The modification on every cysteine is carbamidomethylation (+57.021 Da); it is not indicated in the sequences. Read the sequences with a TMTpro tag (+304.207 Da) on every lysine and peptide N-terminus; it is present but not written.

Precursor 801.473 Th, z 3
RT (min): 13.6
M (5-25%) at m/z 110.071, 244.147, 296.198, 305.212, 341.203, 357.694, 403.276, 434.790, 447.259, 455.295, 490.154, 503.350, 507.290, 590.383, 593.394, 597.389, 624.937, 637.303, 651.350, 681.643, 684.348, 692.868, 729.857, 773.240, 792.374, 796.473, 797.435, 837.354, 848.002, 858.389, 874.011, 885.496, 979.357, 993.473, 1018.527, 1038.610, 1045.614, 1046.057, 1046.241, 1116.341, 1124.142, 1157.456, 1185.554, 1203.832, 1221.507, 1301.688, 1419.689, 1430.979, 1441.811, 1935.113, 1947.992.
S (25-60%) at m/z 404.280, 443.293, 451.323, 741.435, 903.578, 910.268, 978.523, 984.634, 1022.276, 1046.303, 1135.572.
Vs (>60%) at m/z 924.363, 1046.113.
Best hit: VVSVLTVVHQDWLNGK
Conf.: 0.90
Alternatives: none
PTMs: only the fixed ones; Theoretical neutral mass: 2401.3979 Da; Explained intensity: 18%; Bond coverage: 7 of 15; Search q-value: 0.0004; From protein: Immunoglobulin heavy constant gamma 2 (IGHG2, P01859); Position in protein: 181-196; Organism: Homo sapiens
Annotation: 741.435 = b11++, 984.634 = b7-H2O, 451.323 = y1, 903.578 = b6, 404.280 = b1, 110.071 = immonium H, 1301.688 = y8, 651.350 = y8++, 503.350 = b2, 305.212 = intact tag, 590.383 = b3

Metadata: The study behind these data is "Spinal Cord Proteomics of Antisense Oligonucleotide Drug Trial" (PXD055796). Source species: Homo sapiens. Experimental condition: run type: fraction series; material: spinal cord tissue; extract: high-pH reversed-phase peptide fraction; fraction: 49. Proteins were proteolysed with trypsin. Precursors were fragmented using HCD; instrument: Orbitrap Astral.